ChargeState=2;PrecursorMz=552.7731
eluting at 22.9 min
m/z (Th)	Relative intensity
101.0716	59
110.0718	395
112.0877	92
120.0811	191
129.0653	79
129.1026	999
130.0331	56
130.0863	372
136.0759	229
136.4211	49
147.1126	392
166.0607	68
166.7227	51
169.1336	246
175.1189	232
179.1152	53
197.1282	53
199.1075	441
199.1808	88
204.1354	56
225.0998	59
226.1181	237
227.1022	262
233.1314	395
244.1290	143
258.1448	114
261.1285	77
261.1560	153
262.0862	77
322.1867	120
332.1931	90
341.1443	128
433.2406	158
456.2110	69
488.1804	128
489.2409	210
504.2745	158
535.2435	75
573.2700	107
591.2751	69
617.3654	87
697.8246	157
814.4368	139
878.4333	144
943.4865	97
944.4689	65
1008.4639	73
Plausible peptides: {"PENM[Oxidation]LATANK": 0.99}
Theoretical neutral mass: 1103.5281 Da | Precursor mass error: +3.2 ppm | Bonds covered: 8 of 9 | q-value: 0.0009 | Protein match: Serine/threonine-protein phosphatase 4 regulatory subunit 3A (PPP4R3A, Q6IN85) | Organism: Homo sapiens | Residues whose order the peaks leave open: P1-E2
Explained peaks:
y1-H2O: 129.10
y1-NH3: 130.09
y1: 147.11
a2: 199.11
b2: 227.10
y2-NH3: 244.13
y2: 261.16
y3: 332.19
b3: 341.14
y4: 433.24
b4: 488.18
y5: 504.27
y6: 617.37
y8-CH4SO: 814.44
y8: 878.43
y9-CH4SO: 943.49

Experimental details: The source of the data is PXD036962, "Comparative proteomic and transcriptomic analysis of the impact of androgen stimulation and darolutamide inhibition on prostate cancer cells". Organism(s): Homo sapiens. Sample details: strain: VCaP; material: prostate cancer cell line. Digested with trypsin. Run on Q Exactive Plus, fragmented with HCD.